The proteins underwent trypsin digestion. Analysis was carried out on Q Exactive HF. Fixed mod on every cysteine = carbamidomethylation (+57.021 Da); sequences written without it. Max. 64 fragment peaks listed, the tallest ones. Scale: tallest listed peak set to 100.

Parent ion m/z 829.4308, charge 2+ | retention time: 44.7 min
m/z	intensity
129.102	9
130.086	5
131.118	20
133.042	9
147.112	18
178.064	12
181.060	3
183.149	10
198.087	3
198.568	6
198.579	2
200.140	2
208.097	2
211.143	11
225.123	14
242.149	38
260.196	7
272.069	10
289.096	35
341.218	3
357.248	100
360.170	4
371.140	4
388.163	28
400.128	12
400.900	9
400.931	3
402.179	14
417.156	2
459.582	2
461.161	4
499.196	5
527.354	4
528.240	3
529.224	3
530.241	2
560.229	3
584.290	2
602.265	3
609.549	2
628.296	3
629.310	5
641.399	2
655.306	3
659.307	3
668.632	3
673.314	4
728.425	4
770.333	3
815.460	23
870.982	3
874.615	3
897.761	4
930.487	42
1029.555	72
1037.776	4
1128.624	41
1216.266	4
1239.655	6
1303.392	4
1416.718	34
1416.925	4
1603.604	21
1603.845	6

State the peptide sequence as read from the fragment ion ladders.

The neutral mass of the precursor (m/z 829.4308, 2+) is 1656.847 Da.

The y-ion series, read from the C-terminus, with a start of 19.018 (water plus a proton):
y1 147.112: +128.094 = K
y2 260.196: +113.084 = L/I
y3 357.248: +97.052 = P
y5 527.354: +170.106 = tentatively A + V, or G + L/I, order unknown
y6 641.399: +114.045 = N
y7 728.425: +87.026 = S
y8 815.460: +87.035 = S
y9 930.487: +115.027 = D
y10 1029.555: +99.068 = V
y11 1128.624: +99.069 = V
y13 1416.718: +288.094 = tentatively C(+57.02) + Q, order unknown
MH+ exceeds the last y ion by 241.14, corresponding to tentatively L/I + Q, order unknown

b series read N-terminus first; origin at a proton (1.007):
b2 242.149: +241.142 = tentatively L/I + Q, order unknown
b3 402.179: +160.030 = C(+57.02)
b4 530.241: +128.062 = Q
b5 629.310: +99.069 = V

Sequence with mass gaps: [gap 241.142]CQVVDSSN[gap 170.106]PLK. L is written for L/I.

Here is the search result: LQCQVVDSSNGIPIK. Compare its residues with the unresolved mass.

241.142: LQ, 241.143 by calculation
170.106: GI, 170.106 by calculation
The whole peptide comes to 1656.851 Da, against 1656.847 measured.

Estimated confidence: 99%
Ion assignments:
y1	147.112
y2	260.196
y3	357.248
y5	527.354
y6	641.399
y7	728.425
y8	815.460
y9	930.487
y10	1029.555
y11	1128.624
y13	1416.718
b2	242.149
b3	402.179
b4	530.241
b5	629.310
y1-H2O	129.102
y1-NH3	130.086
y12-NH3	1239.655
b2-NH3	225.123
internal-IP-CO	183.149
internal-IP	211.143
internal-QC	289.096
internal-CQV	388.163
internal-QCQ	417.156
imm. C(cam)	133.042